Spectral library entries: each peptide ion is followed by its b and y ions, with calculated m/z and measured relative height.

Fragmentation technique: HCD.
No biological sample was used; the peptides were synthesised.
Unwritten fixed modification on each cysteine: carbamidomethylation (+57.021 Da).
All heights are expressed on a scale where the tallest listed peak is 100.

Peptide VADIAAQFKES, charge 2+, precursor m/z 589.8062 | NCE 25
- 106.050; 22% y1
- 171.113; 59% b2
- 235.092; 9% y2
- 286.140; 100% b3
- 363.187; 29% y3
- 399.224; 26% b4
- 447.240; 4% y8++
- 470.261; 21% b5
- 472.764; 3% b9++
- 504.753; 3% y9++
- 510.256; 26% y4
- 537.285; 24% b10++
- 541.298; 10% b6
- 638.314; 27% y5
- 669.357; 10% b7
- 709.352; 62% y6
- 780.389; 93% y7
- 816.425; 9% b8
- 893.473; 19% y8
- 944.520; 4% b9
- 1008.500; 67% y9
- 1073.563; 12% b10
- 1079.537; 23% y10

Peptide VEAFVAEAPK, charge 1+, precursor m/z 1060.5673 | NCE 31
- 229.118; 34% b2
- 244.166; 84% y2
- 300.155; 79% b3
- 315.203; 81% y3
- 444.245; 43% y4
- 447.224; 100% b4
- 515.282; 70% y5
- 546.292; 49% b5
- 617.329; 41% b6
- 746.372; 50% b7
- 817.409; 21% b8
- 832.456; 23% y8

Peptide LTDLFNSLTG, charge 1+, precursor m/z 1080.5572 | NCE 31
- 177.087; 5% y2
- 215.139; 8% b2
- 290.171; 3% y3
- 330.166; 100% b3
- 443.250; 37% b4
- 590.318; 20% b5
- 704.361; 11% b6
- 791.393; 15% b7
- 904.477; 5% b8

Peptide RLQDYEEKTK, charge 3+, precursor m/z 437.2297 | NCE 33
- 147.113; 14% y1
- 199.629; 4% b3++
- 248.160; 16% y2
- 270.192; 23% b2
- 376.255; 9% y3
- 398.251; 19% b3
- 399.206; 3% y6++
- 505.298; 16% y4
- 513.278; 100% b4
- 582.288; 2% b9++
- 634.341; 17% y5
- 676.341; 12% b5
- 797.404; 4% y6
- 805.384; 5% b6
- 912.431; 2% y7
- 934.427; 4% b7

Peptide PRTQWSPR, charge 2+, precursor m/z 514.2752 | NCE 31
- 175.119; 38% y1
- 254.161; 39% b2
- 272.172; 30% y2
- 355.209; 4% b3
- 359.204; 18% y3
- 465.749; 17% y7++
- 483.267; 5% b4
- 545.283; 25% y4
- 669.347; 20% b5
- 673.342; 16% y5
- 756.379; 72% b6
- 774.389; 100% y6
- 853.432; 13% b7